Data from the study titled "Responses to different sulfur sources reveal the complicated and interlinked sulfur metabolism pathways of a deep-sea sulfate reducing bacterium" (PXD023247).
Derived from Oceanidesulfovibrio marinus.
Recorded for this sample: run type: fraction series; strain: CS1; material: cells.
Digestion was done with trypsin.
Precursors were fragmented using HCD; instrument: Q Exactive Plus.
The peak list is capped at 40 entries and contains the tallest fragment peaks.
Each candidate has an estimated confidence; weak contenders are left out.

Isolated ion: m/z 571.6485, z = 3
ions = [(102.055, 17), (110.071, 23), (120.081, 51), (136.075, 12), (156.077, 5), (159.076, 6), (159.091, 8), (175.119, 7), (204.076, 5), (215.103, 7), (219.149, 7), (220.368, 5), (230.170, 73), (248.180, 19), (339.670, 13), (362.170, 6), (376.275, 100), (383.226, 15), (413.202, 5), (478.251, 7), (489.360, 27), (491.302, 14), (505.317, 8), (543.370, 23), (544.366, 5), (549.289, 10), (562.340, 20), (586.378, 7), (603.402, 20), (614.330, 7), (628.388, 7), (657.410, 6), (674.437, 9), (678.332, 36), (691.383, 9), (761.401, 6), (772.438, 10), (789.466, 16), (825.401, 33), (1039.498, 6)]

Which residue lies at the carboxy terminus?
It is lysine (K).

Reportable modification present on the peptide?
Yes, namely a TMT 6/10/11-plex tag on the N-terminus, oxidation on M2 and a TMT 6/10/11-plex tag on K11.

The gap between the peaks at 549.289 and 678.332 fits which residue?
The separation is 129.043, consistent with glutamate (E) at residue mass 129.043.

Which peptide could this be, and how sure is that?
[TMT6plex]-TM[Oxidation]AEFVDANLK[TMT6plex]
How sure: 99%

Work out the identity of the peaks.
102.06 [E immonium], 120.08 [F immonium], 215.10 [int(VD)], 230.17 [intact tag], 362.17 [int(FVD)], 376.28 [y1], 478.25 [b2], 489.36 [y2], 549.29 [b3], 586.38 [y3-NH3], 603.40 [y3], 614.33 [b4-CH4SO], 657.41 [y4-NH3], 674.44 [y4], 678.33 [b4], 761.40 [b5-CH4SO], 772.44 [y5-NH3], 789.47 [y5], 825.40 [b5], 1039.50 [b7]